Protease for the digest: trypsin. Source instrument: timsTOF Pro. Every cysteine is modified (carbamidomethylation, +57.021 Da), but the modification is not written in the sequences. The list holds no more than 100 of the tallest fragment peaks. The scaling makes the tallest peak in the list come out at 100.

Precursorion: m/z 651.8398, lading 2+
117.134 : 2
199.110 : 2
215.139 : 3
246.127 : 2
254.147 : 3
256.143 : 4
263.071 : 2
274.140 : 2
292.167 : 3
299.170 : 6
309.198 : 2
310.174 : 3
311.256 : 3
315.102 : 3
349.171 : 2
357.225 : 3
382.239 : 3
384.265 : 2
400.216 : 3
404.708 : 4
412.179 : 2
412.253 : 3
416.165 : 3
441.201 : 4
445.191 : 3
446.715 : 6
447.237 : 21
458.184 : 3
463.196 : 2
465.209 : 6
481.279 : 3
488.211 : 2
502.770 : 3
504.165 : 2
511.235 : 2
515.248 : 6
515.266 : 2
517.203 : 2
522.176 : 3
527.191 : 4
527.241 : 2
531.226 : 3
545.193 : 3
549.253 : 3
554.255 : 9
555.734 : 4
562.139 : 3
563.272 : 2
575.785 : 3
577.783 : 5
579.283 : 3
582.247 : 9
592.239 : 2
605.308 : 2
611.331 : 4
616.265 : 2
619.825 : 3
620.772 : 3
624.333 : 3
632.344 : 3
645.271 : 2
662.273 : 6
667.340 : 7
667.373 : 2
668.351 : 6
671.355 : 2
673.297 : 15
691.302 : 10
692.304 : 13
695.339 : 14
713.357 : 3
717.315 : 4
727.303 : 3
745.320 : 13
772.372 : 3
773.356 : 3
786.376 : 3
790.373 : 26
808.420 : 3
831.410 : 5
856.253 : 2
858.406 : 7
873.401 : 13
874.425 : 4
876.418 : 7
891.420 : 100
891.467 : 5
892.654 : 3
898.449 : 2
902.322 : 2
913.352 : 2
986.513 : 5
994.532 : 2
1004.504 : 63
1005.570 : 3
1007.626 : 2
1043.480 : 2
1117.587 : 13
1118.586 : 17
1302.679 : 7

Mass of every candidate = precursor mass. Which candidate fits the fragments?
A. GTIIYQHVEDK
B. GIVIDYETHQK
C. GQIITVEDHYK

Option C. b and y ions with a match: 0 for A, 0 for B and 9 for C.

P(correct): 99%
Matched peaks:
mz,ion
215.139,internal IT
292.167,y2-H2O
299.170,b3
310.174,y2
412.253,b4
445.191,internal TVED
447.237,y3
673.297,y5-H2O
691.302,y5
772.372,y6-H2O
773.356,y6-NH3
790.373,y6
873.401,y7-H2O
891.420,y7
1004.504,y8
1117.587,y9
1118.586,y9 iso1